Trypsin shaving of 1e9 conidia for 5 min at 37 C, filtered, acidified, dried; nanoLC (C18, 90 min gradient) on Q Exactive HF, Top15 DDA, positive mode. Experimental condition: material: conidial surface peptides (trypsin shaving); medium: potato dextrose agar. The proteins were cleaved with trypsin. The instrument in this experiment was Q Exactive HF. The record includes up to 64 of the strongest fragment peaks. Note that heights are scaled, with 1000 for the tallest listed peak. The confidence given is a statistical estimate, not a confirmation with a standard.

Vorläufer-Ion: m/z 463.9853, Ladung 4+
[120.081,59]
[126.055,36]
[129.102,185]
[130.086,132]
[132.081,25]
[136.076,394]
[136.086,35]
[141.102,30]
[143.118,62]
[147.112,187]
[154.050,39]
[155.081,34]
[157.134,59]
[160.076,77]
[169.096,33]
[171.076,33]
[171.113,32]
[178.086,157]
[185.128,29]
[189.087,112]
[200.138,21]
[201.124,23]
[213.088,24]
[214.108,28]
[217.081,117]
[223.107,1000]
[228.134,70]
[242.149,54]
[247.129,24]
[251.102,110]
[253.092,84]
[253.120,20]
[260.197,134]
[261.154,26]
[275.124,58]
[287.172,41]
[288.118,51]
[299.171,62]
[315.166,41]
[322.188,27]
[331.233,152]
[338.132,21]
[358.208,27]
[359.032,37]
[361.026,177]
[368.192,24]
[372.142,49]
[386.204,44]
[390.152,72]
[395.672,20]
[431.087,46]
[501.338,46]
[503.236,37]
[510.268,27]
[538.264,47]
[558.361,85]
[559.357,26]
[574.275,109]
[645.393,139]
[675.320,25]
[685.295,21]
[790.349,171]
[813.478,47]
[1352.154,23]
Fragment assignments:
y1 +K 147.11
y2 +L 260.20
y3 +A 331.23
y5 +GI 501.34
y6 +G 558.36
y7 +S 645.39
y9 +PA 813.48
b2 +SY 251.10
b3 +S 338.13
y1-H2O 129.10
y1-NH3 130.09
a2 223.11
internal PA-CO 141.10
internal GI-CO 143.12
internal AL-CO 157.13
internal PA 169.10
internal GI 171.11
internal AL 185.13
internal SE-CO 189.09
internal DP 213.09
internal SE 217.08
internal GGI 228.13
internal GIA 242.15
internal HH-CO 247.13
internal HD 253.09
internal HH 275.12
internal SEA 288.12
internal GGIA 299.17
internal SGGI 315.17
internal ALH 322.19
internal HHD 390.15
internal LHHD 503.24
imm. Y 136.08
Candidates: {"SYSEALHHDPASGGIALK": 0.99}
Precursor error: +0.3 ppm | Share of listed intensity explained: 71% | Bonds covered: 9 of 17 | Protein: BYS1 domain protein, putative (AFUA_5G01990, Q4WE72) | Residues whose order the peaks leave open: S1-Y2, E4-D9, P10-A11, G14-I15